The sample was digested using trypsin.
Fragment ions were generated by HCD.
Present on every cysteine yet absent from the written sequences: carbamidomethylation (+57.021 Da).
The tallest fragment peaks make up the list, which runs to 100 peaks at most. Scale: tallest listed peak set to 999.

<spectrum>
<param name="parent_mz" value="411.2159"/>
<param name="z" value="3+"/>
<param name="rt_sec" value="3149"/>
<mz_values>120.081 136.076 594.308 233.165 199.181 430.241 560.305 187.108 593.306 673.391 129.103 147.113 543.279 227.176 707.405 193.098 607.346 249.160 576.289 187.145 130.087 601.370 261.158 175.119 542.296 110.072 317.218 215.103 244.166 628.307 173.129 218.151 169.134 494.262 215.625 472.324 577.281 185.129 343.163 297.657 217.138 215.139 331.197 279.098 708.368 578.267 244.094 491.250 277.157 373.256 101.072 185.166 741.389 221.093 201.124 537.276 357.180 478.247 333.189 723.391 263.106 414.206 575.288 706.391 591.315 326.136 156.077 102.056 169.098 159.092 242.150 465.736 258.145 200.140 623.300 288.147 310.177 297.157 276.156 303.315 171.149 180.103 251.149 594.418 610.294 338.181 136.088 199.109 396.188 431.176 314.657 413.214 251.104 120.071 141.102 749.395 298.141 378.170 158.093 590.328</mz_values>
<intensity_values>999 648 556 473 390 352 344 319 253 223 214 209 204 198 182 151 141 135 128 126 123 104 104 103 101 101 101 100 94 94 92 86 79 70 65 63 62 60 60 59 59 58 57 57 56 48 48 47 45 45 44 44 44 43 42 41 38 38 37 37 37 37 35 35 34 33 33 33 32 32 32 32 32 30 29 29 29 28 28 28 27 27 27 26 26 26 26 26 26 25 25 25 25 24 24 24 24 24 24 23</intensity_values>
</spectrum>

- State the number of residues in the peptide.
  The peptide has 10 residues.

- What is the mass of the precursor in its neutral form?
  The calculation (m/z − 1.00728) × 3 returns 1230.626 Da.

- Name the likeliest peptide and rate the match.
  #1 LYDVIHTENK - 0.99

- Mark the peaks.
  y1 (147.113), y2 (261.158), y5 (628.307), y5²⁺ (314.657), y8²⁺ (478.247), b2 (277.157), b4 (491.250), b6 (741.389), y1-H2O (129.103), y1-NH3 (130.087), y5-H2O (610.294), b6-H2O (723.391), a2 (249.160), immonium E (102.056), immonium H (110.072), immonium Y (136.076)

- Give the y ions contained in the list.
  y1, y2, y5 and y8.

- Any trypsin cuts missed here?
  There are none.

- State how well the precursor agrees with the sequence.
  Theoretical m/z = 411.2154, thus error = +1.1 ppm.

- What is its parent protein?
  Negative regulator of the PHO system (PHO85, Q9HGY5, Candida albicans), residues 69 to 78 (other genes whose proteins hold it: 1).